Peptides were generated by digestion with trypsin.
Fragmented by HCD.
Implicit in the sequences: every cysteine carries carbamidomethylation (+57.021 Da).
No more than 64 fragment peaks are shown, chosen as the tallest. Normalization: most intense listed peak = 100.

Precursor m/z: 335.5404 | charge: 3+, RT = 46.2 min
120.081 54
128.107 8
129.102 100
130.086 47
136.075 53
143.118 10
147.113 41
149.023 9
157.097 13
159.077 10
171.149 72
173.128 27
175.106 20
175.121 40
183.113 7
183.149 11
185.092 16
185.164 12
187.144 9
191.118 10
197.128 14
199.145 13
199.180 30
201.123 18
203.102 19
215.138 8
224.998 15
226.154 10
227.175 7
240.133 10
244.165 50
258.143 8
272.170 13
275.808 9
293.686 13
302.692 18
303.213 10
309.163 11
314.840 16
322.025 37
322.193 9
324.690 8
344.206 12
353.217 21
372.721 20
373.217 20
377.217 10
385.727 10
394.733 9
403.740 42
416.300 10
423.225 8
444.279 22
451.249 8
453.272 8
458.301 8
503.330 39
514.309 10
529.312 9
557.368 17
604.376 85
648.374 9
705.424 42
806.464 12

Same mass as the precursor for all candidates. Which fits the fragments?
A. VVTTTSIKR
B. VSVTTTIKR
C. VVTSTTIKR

It is A, VVTTTSIKR. Looking at matched b and y ions, we get 12 for A, 4 for B and 9 for C.

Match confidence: almost certain
Annotated peaks:
mz,ion
175.121,y1 +R
303.213,y2 +K
416.300,y3 +I
503.330,y4 +S
604.376,y5 +T
302.692,y5++
705.424,y6 +T
353.217,y6++
806.464,y7 +T
403.740,y7++
453.272,y8++ +V
199.145,b2 +VV
293.686,y5-H2O++
344.206,y6-H2O++
394.733,y7-H2O++
171.149,a2